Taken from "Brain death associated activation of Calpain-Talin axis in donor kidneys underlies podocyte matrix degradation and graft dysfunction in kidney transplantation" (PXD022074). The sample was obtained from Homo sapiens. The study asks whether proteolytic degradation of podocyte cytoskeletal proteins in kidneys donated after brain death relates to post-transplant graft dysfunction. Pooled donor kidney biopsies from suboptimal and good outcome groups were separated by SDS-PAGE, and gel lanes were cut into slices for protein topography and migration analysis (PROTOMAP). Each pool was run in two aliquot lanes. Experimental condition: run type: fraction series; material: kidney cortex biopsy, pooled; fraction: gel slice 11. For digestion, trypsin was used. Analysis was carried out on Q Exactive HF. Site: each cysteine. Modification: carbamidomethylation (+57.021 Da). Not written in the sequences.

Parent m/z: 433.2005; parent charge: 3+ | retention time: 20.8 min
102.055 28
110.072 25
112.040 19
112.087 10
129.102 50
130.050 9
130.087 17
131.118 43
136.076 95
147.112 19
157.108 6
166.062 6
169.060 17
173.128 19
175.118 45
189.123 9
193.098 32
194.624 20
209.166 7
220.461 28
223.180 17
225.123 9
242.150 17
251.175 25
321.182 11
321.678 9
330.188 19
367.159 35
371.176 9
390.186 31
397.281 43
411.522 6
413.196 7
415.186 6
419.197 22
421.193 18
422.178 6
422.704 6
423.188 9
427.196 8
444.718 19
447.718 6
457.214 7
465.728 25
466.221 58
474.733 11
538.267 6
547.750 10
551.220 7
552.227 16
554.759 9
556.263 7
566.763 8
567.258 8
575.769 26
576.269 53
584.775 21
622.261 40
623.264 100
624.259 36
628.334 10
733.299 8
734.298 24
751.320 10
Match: [Acetyl]-SGYSSDRDRGR [99%]
Mods: acetylation on the N-terminus
Error: -0.8 ppm
Cleavages seen: 6 of 10
Source protein: Probable ATP-dependent RNA helicase DDX5 (DDX5, P17844)
Precursor neutral mass: 1296.580 Da
Order taken from the database: S4-D6, R7-D8, R9-G10
Interpreted peaks: 175.118 y1 +R | 194.624 y3++ +RG | 330.188 y5++ +RD | 474.733 y8++ +SSD | 556.263 y9++ +Y | 371.176 y9+++ | 584.775 y10++ +G | 390.186 y10+++ | 130.050 b1 +[Acetyl]-S | 157.108 y1-H2O | 321.182 y5-H2O++ | 321.678 y5-NH3++ | 422.704 y7-NH3++ | 465.728 y8-H2O++ | 466.221 y8-NH3++ | 547.750 y9-NH3++ | 575.769 y10-H2O++ | 169.060 b2-H2O | 102.055 a1 | 427.196 prec-H2O+++ | 112.087 immonium R-NH3 | 136.076 immonium Y